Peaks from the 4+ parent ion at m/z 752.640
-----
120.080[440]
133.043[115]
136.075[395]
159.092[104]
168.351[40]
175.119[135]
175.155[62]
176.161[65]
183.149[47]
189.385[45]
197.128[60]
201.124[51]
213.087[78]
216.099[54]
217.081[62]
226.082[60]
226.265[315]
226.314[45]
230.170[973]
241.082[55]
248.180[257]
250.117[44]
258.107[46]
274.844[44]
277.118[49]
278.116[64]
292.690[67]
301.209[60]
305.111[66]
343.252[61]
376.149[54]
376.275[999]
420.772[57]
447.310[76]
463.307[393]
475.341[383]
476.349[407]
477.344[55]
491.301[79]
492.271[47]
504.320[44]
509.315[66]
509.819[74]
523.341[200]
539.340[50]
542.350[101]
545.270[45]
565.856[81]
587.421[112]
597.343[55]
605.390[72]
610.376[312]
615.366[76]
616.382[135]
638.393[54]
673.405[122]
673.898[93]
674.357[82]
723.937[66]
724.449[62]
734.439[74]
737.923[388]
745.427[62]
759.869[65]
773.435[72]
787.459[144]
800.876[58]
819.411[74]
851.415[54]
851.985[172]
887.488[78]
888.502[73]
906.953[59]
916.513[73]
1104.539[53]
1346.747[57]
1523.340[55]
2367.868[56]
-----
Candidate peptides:
  [TMT6plex]-K[TMT6plex]PWFLTNEVEEC[Carbamidomethyl]ENYFSK[TMT6plex] - 99%
Cleavages seen: 14 of 17; Observed mass: 3006.531 Da; Order not shown by the fragments: P2-F4, C12-E13
What each peak is:
120.080,imm. F
133.043,imm. C(cam)
136.075,imm. Y
159.092,imm. W
216.099,internal TN
230.170,intact tag
376.275,y1
463.307,y2
509.315,b4++
509.819,b4++ M+1
565.856,b5++
587.421,b1
610.376,y3
616.382,b6++
673.405,b7++
737.923,b8++
773.435,y4
787.459,b9++
851.985,b10++
887.488,y5
916.513,b11++

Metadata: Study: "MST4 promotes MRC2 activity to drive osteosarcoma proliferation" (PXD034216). Taxon: Homo sapiens. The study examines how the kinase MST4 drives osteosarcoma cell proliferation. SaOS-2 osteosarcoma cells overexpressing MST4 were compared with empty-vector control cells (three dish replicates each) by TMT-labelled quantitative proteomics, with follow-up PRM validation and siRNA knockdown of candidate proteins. Recorded for this sample: strain: SaOS-2; material: osteosarcoma cells; tmt mix: MST4 overexpression and empty vector control, three replicates each. The protease used was trypsin. Fragmentation by HCD; spectra measured on Orbitrap Fusion.